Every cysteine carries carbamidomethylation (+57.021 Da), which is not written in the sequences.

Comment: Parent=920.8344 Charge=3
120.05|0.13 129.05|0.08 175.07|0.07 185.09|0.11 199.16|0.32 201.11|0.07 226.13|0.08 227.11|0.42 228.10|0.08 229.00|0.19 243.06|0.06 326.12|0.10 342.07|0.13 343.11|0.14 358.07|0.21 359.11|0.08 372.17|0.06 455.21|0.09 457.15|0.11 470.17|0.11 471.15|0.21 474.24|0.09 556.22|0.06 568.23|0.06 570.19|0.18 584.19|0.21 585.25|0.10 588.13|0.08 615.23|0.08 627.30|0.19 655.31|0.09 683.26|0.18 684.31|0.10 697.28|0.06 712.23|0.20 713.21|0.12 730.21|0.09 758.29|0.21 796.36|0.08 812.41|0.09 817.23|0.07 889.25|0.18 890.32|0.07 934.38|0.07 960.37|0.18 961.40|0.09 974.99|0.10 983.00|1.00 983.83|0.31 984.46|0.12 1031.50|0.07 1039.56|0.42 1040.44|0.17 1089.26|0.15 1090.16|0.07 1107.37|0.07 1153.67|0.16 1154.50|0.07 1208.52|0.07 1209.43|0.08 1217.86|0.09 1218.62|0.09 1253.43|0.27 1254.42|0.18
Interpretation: ILVEEVLPMIQNKPPELSPNLACR
Est. probability: 0.99
PTMs: only the fixed ones
Elemental formula: C122H206N32O36S2
Monoisotopic mass: 2759.4714 Da
Error: +3.6 ppm
Intensity explained: 54%
Bonds covered: 11 of 23
Protein's organism: Drosophila melanogaster
Residues whose order the peaks leave open: M9-K13, P14-L17, P19-C23
Matched peaks:
120.05|0.13 [n/a] 129.05|0.08 [n/a] 175.07|0.07 [y1] 185.09|0.11 [n/a] 199.16|0.32 [a2] 201.11|0.07 [n/a] 226.13|0.08 [n/a] 227.11|0.42 [b2] 228.10|0.08 [n/a] 229.00|0.19 [n/a] 243.06|0.06 [n/a] 326.12|0.10 [b3] 342.07|0.13 [n/a] 343.11|0.14 [n/a] 358.07|0.21 [n/a] 359.11|0.08 [n/a] 372.17|0.06 [n/a] 455.21|0.09 [b4] 457.15|0.11 [n/a] 470.17|0.11 [n/a] 471.15|0.21 [n/a] 474.24|0.09 [n/a] 556.22|0.06 [a5] 568.23|0.06 [n/a] 570.19|0.18 [n/a] 584.19|0.21 [b5] 585.25|0.10 [b5 isotope] 588.13|0.08 [n/a] 615.23|0.08 [y5-H2O] 627.30|0.19 [y11++] 655.31|0.09 [a6] 683.26|0.18 [b6] 684.31|0.10 [b6 isotope] 697.28|0.06 [n/a] 712.23|0.20 [y6-H2O] 713.21|0.12 [y6-H2O isotope] 730.21|0.09 [y6] 758.29|0.21 [n/a] 796.36|0.08 [b7] 812.41|0.09 [y14++ or y21+++] 817.23|0.07 [y7] 889.25|0.18 [n/a] 890.32|0.07 [n/a] 934.38|0.07 [y16++] 960.37|0.18 [n/a] 961.40|0.09 [n/a] 974.99|0.10 [n/a] 983.00|1.00 [y17++] 983.83|0.31 [n/a] 984.46|0.12 [n/a] 1031.50|0.07 [n/a] 1039.56|0.42 [y18++] 1040.44|0.17 [n/a] 1089.26|0.15 [y19++] 1090.16|0.07 [n/a] 1107.37|0.07 [n/a] 1153.67|0.16 [y20++] 1154.50|0.07 [n/a] 1208.52|0.07 [n/a] 1209.43|0.08 [n/a] 1217.86|0.09 [n/a] 1218.62|0.09 [y21++] 1253.43|0.27 [y11] 1254.42|0.18 [y11 isotope]

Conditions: Organisms in this study: Drosophila melanogaster and Homo sapiens. Conditions of this sample: strain: S2. The digestion used trypsin. Instrument: Orbitrap Fusion. Fragment tolerance: 0.5 m/z.